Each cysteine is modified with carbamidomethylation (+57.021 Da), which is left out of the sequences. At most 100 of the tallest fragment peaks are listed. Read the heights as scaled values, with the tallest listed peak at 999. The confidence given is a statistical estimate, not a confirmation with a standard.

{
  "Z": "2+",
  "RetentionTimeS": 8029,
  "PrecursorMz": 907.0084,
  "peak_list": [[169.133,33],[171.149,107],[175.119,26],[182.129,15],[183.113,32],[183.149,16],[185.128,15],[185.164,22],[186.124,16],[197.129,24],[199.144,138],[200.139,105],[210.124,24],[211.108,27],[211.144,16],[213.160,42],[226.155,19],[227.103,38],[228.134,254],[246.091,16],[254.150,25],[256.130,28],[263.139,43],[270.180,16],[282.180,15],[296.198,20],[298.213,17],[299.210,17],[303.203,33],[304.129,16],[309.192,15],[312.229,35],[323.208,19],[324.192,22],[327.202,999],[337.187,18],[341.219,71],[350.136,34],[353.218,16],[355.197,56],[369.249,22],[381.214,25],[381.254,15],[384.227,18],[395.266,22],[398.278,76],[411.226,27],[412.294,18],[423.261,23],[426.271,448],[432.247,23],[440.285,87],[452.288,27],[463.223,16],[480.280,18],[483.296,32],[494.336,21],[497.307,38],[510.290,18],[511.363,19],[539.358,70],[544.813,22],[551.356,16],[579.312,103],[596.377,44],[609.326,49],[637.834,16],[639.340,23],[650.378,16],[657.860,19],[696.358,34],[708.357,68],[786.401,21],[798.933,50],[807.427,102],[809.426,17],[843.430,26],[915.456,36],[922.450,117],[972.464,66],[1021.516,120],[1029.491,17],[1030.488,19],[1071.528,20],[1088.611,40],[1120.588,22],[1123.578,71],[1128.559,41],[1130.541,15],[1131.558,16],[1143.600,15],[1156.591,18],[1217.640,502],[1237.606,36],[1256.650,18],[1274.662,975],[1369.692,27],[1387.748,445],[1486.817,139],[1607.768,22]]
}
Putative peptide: VVQVIGPVVDVEFEGVK [0.99]
Formula: C84H137N19O25
Calculated monoisotopic mass: 1812.0033 Da
Precursor error: -0.6 ppm
Bonds covered: 13 of 16
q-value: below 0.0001
Source protein: ATP synthase subunit beta (atpD, O67828)
Position in protein: 9-25
Protein's organism: Aquifex aeolicus
Explained peaks: y3 = 303.203 | y4 = 432.247 | y5 = 579.312 | y6 = 708.357 | y7 = 807.427 | y8 = 922.450 | y9 = 1021.516 | y10 = 1120.588 | y11 = 1217.640 | y11^2 = 609.326 | y12 = 1274.662 | y12^2 = 637.834 | y13 = 1387.748 | y14 = 1486.817 | b2 = 199.144 | b3 = 327.202 | b4 = 426.271 | b5 = 539.358 | b6 = 596.377 | y12-18 = 1256.650 | y15-18^2 = 798.933 | b3-18 = 309.192 | a2 = 171.149 | a3 = 299.210 | a4 = 398.278 | a5 = 511.363 | int PV-28 = 169.133 | int VI-28 = 185.164 | int PV = 197.129 | int VQ-28 = 200.139 | int VI = 213.160 | int VQ = 228.134 | int GPV = 254.150 | int VIG = 270.180 | int PVV = 296.198 | int QVI = 341.219 | int GPVV = 353.218 | int PVVD = 411.226 | int VQVI = 440.285 | int PVVDV = 510.290

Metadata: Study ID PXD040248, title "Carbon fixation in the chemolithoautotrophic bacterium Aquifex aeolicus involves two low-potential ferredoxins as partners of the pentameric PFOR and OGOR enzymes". Sample: Aquifex aeolicus. Experimental condition: strain: VF5; material: cells; medium: SME mineral medium with thiosulfate under H2/CO2; time: late exponential phase; extract: total protein extract (5% SDS), S-Trap digestion. Proteolytic enzyme: trypsin. MS2 spectra: HCD, acquired on Q Exactive.